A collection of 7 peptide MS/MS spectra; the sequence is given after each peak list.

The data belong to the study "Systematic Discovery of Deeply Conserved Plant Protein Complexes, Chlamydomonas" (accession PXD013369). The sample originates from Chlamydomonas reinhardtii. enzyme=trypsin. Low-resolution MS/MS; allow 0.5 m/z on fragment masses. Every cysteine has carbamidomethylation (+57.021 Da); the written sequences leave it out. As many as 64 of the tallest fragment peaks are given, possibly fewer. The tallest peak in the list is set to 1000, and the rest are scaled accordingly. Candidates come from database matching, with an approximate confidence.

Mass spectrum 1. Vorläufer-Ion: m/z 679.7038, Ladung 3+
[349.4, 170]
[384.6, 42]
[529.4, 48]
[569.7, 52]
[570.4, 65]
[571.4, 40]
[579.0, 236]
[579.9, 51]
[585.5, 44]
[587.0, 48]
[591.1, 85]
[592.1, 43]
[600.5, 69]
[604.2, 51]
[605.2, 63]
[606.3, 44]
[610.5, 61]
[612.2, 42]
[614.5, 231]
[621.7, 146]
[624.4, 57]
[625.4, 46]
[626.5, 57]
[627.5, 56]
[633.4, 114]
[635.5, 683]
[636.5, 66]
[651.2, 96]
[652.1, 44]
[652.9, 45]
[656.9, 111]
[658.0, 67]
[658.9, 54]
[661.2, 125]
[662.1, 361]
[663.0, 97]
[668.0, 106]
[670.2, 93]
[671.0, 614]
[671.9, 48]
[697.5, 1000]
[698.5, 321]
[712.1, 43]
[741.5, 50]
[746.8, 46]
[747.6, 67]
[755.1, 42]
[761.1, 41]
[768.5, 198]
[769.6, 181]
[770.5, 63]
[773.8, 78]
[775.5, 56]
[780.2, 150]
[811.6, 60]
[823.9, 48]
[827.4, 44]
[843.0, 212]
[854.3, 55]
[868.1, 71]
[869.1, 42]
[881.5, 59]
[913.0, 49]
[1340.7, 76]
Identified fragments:
529.4,y_4
600.5,y_5 +A
697.5,y_6 +P
349.4,y_6 2+
768.5,y_7 +A
881.5,y_8 +L
741.5,y_13 2+
827.4,y_15 2+ +DG
579.0,b_12 2+
635.5,b_13 2+ +L
1340.7,b_14 +A
671.0,b_14 2+
755.1,b_16 2+ +PA
868.1,b_18 2+ +LL
662.1,b_14-H2O 2+
698.5,y_6 M+1
Plausible peptides: {"AGAAIDGRVESELAPALLQR": "99%"}

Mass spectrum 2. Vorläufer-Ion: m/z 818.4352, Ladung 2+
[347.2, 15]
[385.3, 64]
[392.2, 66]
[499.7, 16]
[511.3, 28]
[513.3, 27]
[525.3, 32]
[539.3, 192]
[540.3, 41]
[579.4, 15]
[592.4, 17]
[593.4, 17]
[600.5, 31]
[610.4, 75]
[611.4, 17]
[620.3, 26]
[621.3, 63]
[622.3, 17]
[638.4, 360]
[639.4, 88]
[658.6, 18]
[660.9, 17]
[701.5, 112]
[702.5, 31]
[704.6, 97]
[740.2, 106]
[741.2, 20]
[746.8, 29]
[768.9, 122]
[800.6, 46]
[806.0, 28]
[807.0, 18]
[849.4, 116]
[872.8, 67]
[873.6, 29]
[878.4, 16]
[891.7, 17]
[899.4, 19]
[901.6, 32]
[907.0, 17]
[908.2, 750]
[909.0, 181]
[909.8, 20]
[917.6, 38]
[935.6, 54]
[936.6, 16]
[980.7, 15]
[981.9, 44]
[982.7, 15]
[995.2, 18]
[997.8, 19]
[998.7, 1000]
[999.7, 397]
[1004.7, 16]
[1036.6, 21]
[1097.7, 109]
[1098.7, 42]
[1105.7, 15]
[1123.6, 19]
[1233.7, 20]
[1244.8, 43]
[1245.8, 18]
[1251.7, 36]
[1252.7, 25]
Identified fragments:
385.3,y_3 +PLR
513.3,y_4 +Q
600.5,y_5 +S
701.5,y_6 +T
800.6,y_7 +V
901.6,y_8 +T
998.7,y_9 +P
1097.7,y_10 +V
1244.8,y_11 +F
704.6,y_12 2+ +Y
392.2,b_3 +DIY
539.3,b_4 +F
638.4,b_5 +V
935.6,b_8 +PTV
1036.6,b_9 +T
1123.6,b_10 +S
1251.7,b_11 +Q
620.3,b_5-H2O
621.3,b_5-NH3
917.6,b_8-H2O
1233.7,b_11-H2O
511.3,a_4
610.4,a_5
540.3,b_4 M+1
622.3,b_5-NH3 M+1
639.4,b_5 M+1
702.5,y_6 M+1
936.6,b_8 M+1
999.7,y_9 M+1
1098.7,y_10 M+1
1245.8,y_11 M+1
1252.7,b_11 M+1
Plausible peptides: {"DIYFVPTVTSQPLR": "99%"}

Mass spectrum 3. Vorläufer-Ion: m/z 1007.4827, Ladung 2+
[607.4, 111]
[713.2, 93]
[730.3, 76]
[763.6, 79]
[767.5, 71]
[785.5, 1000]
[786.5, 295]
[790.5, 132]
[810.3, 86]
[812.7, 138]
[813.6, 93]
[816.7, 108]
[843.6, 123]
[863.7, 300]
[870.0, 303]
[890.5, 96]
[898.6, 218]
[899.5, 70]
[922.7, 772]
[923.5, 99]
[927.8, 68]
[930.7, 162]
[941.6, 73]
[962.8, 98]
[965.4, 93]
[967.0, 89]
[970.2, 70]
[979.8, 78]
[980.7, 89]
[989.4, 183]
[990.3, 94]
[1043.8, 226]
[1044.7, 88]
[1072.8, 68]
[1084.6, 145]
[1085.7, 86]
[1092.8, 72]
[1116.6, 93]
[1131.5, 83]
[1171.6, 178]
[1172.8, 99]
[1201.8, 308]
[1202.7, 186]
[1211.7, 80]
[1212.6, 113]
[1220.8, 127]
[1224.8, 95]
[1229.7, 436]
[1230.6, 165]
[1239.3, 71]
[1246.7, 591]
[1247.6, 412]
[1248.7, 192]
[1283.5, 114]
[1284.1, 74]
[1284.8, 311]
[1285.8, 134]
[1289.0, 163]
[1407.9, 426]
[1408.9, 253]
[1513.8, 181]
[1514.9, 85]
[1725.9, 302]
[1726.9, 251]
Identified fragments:
785.5,y_7
898.6,y_8 +I
1084.6,y_9 +W
1171.6,y_10 +S
1284.8,y_11 +L
1513.8,y_14 +GGD
1725.9,y_16 +PD
863.7,y_16 2+
927.8,y_17 2+ +K
730.3,b_7
1116.6,b_10 +LSW
1229.7,b_11 +I
767.5,y_7-H2O
1212.6,b_11-NH3
786.5,y_7 M+1
899.5,y_8 M+1
1085.7,y_9 M+1
1172.8,y_10 M+1
1230.6,b_11 M+1
1285.8,y_11 M+1
1514.9,y_14 M+1
1726.9,y_16 M+1
Plausible peptides: {"CKPDGGDLSWIPTSEVPR": "99%"}

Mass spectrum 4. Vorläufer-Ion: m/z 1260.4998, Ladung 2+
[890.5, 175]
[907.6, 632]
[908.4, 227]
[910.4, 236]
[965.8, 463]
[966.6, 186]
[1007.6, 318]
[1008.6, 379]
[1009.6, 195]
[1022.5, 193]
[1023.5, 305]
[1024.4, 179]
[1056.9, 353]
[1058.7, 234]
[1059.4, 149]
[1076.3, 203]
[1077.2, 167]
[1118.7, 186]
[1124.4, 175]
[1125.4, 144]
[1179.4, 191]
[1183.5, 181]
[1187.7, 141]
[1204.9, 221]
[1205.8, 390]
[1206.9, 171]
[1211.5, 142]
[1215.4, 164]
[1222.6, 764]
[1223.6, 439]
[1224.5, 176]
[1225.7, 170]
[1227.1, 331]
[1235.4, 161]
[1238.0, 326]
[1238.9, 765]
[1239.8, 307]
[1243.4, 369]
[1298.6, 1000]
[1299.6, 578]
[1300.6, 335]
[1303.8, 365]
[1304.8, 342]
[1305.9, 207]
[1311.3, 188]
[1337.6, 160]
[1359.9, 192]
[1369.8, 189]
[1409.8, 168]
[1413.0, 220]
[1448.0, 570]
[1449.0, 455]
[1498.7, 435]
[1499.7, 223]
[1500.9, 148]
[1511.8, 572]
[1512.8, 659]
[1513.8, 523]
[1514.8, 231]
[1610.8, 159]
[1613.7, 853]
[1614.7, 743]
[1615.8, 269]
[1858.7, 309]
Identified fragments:
907.6,y_7
1022.5,y_8 +D
1222.6,y_10 +AE
1337.6,y_11 +D
1610.8,y_13 +LC
1058.7,y_17 2+
910.4,b_8
1023.5,b_9 +L
1183.5,b_10 +C
1298.6,b_11 +D
1498.7,b_13 +AE
1613.7,b_14 +D
1858.7,b_16 +NM
1187.7,b_20 2+
890.5,y_7-NH3
908.4,y_7 M+1
1024.4,b_9 M+1
1223.6,y_10 M+1
1299.6,b_11 M+1
1499.7,b_13 M+1
1614.7,b_14 M+1
Plausible peptides: {"SGEMYRGELCDAEDNMNCQLK": "90%"}

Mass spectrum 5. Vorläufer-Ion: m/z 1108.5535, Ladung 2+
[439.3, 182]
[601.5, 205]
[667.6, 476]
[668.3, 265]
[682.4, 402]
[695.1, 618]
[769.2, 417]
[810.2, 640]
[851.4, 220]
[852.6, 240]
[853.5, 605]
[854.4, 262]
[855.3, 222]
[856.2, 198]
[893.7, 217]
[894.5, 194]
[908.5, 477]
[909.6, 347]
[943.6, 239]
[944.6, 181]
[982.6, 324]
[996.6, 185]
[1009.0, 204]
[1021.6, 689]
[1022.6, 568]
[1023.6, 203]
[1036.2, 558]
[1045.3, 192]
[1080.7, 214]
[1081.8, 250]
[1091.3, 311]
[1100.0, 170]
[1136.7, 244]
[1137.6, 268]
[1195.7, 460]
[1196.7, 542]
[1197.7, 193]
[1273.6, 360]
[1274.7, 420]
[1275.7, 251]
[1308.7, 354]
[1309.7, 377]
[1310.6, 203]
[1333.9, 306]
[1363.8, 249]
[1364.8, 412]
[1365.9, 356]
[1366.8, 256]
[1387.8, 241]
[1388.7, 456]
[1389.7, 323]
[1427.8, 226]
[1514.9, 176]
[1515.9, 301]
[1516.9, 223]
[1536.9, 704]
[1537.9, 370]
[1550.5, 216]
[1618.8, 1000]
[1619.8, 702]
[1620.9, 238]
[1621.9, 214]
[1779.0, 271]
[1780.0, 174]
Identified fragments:
439.3,y_3 +YEK
851.4,y_7
908.5,y_8 +G
1021.6,y_9 +L
1136.7,y_10 +D
1273.6,y_11 +H
1514.9,y_13 +KI
893.7,y_16 2+ +GVD
943.6,b_9
1080.7,b_10 +H
1195.7,b_11 +D
1308.7,b_12 +L
1100.0,precursor-H2O 2+
909.6,y_8 M+1
944.6,b_9 M+1
1022.6,y_9 M+1
Plausible peptides: {"LSTEGVDKIHDLGPLSDYEK": "90%"}

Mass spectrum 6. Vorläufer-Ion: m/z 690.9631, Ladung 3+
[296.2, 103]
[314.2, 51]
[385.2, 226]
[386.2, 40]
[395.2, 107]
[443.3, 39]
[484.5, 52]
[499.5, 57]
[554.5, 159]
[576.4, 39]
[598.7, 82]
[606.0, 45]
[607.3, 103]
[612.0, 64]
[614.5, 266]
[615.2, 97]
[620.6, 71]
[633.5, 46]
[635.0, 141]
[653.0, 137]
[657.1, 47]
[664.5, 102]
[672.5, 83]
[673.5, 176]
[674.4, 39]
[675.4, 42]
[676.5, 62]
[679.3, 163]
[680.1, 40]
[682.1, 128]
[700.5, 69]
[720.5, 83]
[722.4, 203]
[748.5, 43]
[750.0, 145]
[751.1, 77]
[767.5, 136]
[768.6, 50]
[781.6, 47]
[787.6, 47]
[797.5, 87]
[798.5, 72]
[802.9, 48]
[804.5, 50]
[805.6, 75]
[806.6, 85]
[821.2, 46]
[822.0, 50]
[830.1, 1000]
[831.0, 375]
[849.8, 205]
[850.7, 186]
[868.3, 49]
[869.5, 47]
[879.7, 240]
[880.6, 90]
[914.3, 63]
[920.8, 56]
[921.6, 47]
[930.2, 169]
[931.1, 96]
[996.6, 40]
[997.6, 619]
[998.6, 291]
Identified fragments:
868.3,y_8
484.5,y_9 2+ +V
635.0,y_12 2+ +GED
700.5,y_13 2+ +M
750.0,y_14 2+ +V
830.1,y_15 2+ +C
879.7,y_16 2+ +V
930.2,y_17 2+ +T
314.2,b_3 +DPT
296.2,b_3-H2O
395.2,b_4-H2O
385.2,a_4
Plausible peptides: {"DPTVCVMGEDVGHYGGSYK": "99%"}

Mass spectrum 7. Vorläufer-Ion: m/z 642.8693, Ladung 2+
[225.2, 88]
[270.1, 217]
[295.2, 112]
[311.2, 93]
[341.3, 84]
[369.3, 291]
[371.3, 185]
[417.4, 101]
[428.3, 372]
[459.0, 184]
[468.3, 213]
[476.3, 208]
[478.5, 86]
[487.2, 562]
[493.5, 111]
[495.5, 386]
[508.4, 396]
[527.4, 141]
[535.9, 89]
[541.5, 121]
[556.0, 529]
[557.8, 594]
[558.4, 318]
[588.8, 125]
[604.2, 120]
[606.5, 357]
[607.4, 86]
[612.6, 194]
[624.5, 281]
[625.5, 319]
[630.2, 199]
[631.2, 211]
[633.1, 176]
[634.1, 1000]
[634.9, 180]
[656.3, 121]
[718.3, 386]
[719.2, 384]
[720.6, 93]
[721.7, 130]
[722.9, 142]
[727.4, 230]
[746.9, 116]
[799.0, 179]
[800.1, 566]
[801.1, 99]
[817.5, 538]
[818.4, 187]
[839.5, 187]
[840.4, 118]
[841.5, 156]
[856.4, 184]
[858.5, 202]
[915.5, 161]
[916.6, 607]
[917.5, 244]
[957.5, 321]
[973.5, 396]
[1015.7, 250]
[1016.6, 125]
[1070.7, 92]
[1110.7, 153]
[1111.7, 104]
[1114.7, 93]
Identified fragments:
476.3,y_3 +WDR
604.2,y_4 +K
718.3,y_5 +N
817.5,y_6 +V
916.6,y_7 +V
459.0,y_7 2+
1015.7,y_8 +V
508.4,y_8 2+
1114.7,y_9 +V
557.8,y_9 2+
270.1,b_3 +AVV
369.3,b_4 +V
468.3,b_5 +V
1110.7,b_10
556.0,b_10 2+
341.3,a_4
634.1,precursor-H2O 2+
818.4,y_6 M+1
917.5,y_7 M+1
1016.6,y_8 M+1
1111.7,b_10 M+1
Plausible peptides: {"AVVVVVNKWDR": "99%"}